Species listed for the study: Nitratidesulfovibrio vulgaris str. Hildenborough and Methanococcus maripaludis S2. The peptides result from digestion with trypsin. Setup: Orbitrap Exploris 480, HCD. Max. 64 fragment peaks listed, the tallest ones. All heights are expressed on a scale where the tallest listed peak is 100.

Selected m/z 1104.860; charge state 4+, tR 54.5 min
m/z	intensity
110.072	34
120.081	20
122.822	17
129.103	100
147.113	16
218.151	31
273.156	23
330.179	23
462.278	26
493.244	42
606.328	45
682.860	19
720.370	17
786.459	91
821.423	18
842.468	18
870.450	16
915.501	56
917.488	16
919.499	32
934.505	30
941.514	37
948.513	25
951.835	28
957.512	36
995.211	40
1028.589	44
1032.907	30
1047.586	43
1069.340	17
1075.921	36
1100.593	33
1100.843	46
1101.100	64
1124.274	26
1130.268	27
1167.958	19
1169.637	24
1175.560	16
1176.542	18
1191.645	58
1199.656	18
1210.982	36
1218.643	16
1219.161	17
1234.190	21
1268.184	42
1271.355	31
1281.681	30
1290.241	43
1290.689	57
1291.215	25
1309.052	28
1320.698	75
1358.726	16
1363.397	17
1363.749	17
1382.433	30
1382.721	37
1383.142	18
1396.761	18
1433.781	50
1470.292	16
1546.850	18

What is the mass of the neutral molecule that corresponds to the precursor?
4415.411 Da, calculated as (m/z − 1.00728) × 4.

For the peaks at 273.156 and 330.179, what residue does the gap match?
The two peaks differ by 57.023; this matches glycine (G), residue mass 57.021.

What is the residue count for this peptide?
39 residues in total.

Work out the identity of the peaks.
147.113 -> y(1), 218.151 -> y(2), 462.278 -> y(4), 786.459 -> y(7), 915.501 -> y(8), 1028.589 -> y(9), 1191.645 -> y(10), 1320.698 -> y(11), 1433.781 -> y(12), 1546.850 -> y(13), 842.468 -> y(14)^2, 941.514 -> y(16)^2, 1396.761 -> y(24)^2, 1470.292 -> y(25)^2, 273.156 -> b(3), 330.179 -> b(4), 493.244 -> b(5), 606.328 -> b(6), 720.370 -> b(7), 821.423 -> b(8), 934.505 -> b(9), 1047.586 -> b(10), 682.860 -> b(13)^2, 919.499 -> b(17)^2, 1218.643 -> b(22)^2, 1268.184 -> b(23)^2, 957.512 -> b(26)^3, 995.211 -> b(27)^3, 1032.907 -> b(28)^3, 1075.921 -> b(29)^3, 1130.268 -> b(30)^3, 1167.958 -> b(31)^3, 1210.982 -> b(32)^3, 129.103 -> y(1)-H2O, 1281.681 -> y(22)-NH3^2, 917.488 -> b(9)-NH3, 1358.726 -> b(25)-NH3^2, 1100.593 -> prec-NH3^4, 110.072 -> imm H, 120.081 -> imm F, 1100.843 -> prec-NH3^4 iso1, 1101.100 -> prec-NH3^4 iso2

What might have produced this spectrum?
SGKGYLNTLISTELFNVLEKNNVPTHLIEYIEPNIMIAK 0.90

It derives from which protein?
Phosphoribosylaminoimidazole-succinocarboxamide synthase (purC, Q6LZT3, Methanococcus maripaludis), residues 53 to 91.

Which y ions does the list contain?
y1, y2, y4, y7, y8, y9, y10, y11, y12, y13, y14, y16, y24 and y25.